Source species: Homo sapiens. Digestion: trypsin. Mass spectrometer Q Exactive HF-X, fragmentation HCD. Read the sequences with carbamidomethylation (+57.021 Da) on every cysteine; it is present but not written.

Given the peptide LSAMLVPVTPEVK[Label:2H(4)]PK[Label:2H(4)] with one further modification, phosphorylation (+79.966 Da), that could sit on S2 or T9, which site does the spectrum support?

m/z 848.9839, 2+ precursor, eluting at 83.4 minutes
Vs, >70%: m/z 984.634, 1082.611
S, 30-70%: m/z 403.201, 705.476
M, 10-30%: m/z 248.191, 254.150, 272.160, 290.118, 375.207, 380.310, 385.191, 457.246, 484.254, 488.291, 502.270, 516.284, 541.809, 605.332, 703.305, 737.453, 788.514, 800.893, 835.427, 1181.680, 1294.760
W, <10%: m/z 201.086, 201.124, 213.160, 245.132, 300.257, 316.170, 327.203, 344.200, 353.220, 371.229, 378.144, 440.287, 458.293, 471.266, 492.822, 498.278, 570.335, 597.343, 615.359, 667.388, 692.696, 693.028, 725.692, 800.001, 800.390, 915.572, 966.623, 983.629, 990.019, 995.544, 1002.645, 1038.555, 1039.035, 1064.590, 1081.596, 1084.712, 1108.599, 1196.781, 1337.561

The modification is placed on T9, which gives LSAMLVPVT[Phospho]PEVK[Label:2H(4)]PK[Label:2H(4)]. Agreement with b4 at 403.201, b5 at 516.284 and y9 at 1082.611 is found for T9 but not for S2.

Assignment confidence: 99%
Annotation: b2 = 201.124; int. LV = 213.160; int. ML = 245.132; y2 = 248.191; b3-H2O = 254.150; b3 = 272.160; int. SAM = 290.118; int. AML = 316.170; int. MLV = 344.200; a4 = 375.207; int. PVT[Phospho] = 378.144; y3 = 380.310; b4-H2O = 385.191; b4 = 403.201; int. PEVK[Label:2H(4)] = 458.293; a5 = 488.291; y9-H3PO4++ = 492.822; b5-H2O = 498.278; b5 = 516.284; y9++ = 541.809; b6-H2O = 597.343; b6 = 615.359; int. PVT[Phospho]PEV = 703.305; y6 = 705.476; y7-H3PO4 = 788.514; p-H3PO4++ = 800.001; y9-H3PO4 = 984.634; y9-H2O = 1064.590; y9 = 1082.611; y10 = 1181.680; y11-H3PO4 = 1196.781; y11 = 1294.760